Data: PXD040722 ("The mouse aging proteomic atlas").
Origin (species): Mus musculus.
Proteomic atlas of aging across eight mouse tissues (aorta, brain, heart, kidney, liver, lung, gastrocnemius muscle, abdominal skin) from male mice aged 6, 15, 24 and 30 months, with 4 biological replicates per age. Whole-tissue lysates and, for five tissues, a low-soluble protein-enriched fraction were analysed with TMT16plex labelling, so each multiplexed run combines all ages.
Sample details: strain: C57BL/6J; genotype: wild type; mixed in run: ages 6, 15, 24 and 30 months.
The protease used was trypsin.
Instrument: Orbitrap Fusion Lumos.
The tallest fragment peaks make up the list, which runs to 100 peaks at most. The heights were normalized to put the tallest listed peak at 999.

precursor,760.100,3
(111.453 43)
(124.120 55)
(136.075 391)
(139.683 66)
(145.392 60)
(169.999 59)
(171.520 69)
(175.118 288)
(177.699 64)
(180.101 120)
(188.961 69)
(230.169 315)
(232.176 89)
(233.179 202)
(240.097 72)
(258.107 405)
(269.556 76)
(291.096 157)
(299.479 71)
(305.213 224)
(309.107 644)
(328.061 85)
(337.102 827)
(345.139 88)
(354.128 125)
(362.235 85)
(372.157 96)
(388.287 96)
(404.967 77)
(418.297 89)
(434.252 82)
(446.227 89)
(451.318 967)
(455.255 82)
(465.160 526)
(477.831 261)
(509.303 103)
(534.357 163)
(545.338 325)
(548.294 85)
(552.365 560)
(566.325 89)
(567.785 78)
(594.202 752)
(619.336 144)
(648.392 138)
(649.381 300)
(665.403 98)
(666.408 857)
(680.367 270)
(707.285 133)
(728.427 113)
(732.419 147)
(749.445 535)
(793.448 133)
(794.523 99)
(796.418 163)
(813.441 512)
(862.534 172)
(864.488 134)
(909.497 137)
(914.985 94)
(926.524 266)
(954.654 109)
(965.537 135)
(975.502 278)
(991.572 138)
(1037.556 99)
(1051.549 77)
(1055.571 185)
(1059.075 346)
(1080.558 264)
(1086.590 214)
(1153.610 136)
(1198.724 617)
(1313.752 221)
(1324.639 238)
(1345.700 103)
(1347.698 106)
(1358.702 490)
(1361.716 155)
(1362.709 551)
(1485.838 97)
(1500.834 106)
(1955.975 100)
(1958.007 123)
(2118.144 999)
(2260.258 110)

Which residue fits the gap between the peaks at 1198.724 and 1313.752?
The observed gap, 115.028, agrees with the residue mass of asparagine (N) with deamidation, 115.027.

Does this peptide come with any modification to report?
Yes, the peptide has a TMTpro tag on the N-terminus, deamidation on N8, a TMTpro tag on K12 and a TMTpro tag on K13.

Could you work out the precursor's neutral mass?
It is 2277.278 Da, since (m/z − 1.00728) × 3 gives that value.

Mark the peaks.
451.318 y(1) +K[TMTpro], 954.654 y(3) +AK[TMTpro], 477.831 y(3)++, 1198.724 y(5) +ED, 1313.752 y(6) +N[Deamidated], 1485.838 y(8) +AT, 362.235 b(1) +[TMTpro]-G, 509.303 b(2) +F, 566.325 b(3) +G, 680.367 b(4) +N, 793.448 b(5) +I, 864.488 b(6) +A, 965.537 b(7) +T, 1080.558 b(8) +N[Deamidated], 1324.639 b(10) +ED, 305.213 intact tag

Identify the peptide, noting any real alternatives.
[TMTpro]-GFGNIATN[Deamidated]EDAK[TMTpro]K[TMTpro]
Chance of being right: 99%

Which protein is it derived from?
Fibrinogen beta chain (Fgb, Q8K0E8), residues 292 to 304.

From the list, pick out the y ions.
y1, y3, y5, y6 and y8.

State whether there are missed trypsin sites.
Cleavage did not occur after K12; the total is 1.

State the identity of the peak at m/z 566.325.
m/z 566.325 is assigned as b(3), that is, the first 3 residues (GFG), charge 1+.